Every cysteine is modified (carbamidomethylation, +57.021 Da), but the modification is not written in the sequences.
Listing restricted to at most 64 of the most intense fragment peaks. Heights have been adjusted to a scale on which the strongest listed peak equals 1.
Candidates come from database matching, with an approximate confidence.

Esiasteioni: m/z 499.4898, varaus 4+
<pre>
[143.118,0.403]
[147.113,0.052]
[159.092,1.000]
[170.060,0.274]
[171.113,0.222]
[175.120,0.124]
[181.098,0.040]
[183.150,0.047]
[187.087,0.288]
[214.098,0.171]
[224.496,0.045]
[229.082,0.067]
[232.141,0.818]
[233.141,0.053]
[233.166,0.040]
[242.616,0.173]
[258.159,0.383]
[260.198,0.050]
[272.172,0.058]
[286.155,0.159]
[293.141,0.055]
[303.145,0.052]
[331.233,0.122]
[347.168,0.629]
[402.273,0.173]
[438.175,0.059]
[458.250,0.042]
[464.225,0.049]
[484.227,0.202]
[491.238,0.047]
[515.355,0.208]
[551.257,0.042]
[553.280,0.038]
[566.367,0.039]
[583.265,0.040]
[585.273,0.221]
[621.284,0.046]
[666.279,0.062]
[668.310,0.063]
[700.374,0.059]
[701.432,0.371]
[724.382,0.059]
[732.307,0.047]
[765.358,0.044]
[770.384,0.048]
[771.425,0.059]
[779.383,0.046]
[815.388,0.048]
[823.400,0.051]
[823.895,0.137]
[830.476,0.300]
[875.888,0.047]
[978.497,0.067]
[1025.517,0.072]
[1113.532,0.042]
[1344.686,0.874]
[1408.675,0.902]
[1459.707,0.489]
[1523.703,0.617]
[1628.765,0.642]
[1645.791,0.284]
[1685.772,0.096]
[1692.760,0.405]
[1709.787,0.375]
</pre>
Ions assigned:
m/z 159.092: W immonium
m/z 175.120: y1
m/z 232.141: y2
m/z 242.616: y4^2
m/z 258.159: a2
m/z 286.155: b2
m/z 293.141: y5^2
m/z 347.168: y3
m/z 484.227: y4
m/z 585.273: y5
m/z 668.310: y6-64
m/z 732.307: y6
m/z 1025.517: y9-64
m/z 1344.686: y11-64
m/z 1408.675: y11
m/z 1459.707: y12-64
m/z 1523.703: y12
m/z 1645.791: y13-64
m/z 1692.760: y13-17
m/z 1709.787: y13
Peptide call: VWWDYRPLFM(+15.99)THN(+0.98)GR
Reliability: 98%
PTMs: oxidation on M10 and deamidation on N13 | Precursor mass error: +2.2 ppm | Bonds covered: 9 of 14 | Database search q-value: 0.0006 | Source protein: Major facilitator superfamily (MFS) profile domain-containing protein (SMACR_01480, A0A8S8ZND5) | Protein's organism: Sordaria macrospora

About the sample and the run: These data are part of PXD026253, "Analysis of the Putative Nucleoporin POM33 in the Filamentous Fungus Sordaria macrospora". Sampled organism(s): Sordaria macrospora. Sample details: material: mycelium; medium: biomalt maize medium (BMM), liquid; time: 3 days growth; extract: anti-TagRFP-T pulldown, in-gel tryptic digest. Protease: trypsin. Instrument for these spectra: Q Exactive HF. The software merged each recognised isotope cluster into one peak at charge 1.